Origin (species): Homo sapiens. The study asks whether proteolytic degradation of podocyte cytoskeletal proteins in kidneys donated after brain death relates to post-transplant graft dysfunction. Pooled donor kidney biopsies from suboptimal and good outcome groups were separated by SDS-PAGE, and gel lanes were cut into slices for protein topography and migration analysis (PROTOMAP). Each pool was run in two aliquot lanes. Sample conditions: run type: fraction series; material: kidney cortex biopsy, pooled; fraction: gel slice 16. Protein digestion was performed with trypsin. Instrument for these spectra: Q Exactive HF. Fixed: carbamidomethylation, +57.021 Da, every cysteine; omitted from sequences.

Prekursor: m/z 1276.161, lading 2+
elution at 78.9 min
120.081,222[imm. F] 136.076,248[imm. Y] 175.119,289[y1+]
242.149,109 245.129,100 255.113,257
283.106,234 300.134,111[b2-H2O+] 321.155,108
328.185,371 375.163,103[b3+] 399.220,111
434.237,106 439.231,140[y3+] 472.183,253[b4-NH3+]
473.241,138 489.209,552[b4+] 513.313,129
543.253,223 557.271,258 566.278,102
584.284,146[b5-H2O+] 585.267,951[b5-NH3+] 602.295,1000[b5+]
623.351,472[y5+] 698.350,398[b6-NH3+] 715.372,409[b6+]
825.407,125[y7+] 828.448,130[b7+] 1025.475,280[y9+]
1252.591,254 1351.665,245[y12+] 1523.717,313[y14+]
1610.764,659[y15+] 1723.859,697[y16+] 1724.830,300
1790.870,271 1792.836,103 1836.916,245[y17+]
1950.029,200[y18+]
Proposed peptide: [Acetyl]-QFGNILILSGDVNLAESDLAYTR
Chance of being right: 0.85
PTMs: acetylation on the N-terminus | Molecular formula: C113H179N29O38 | Monoisotopic mass: 2550.2966 Da | Source protein: Spermine synthase (SMS, P52788) | Protein's organism: Homo sapiens | Precursor neutral mass: 2550.307 Da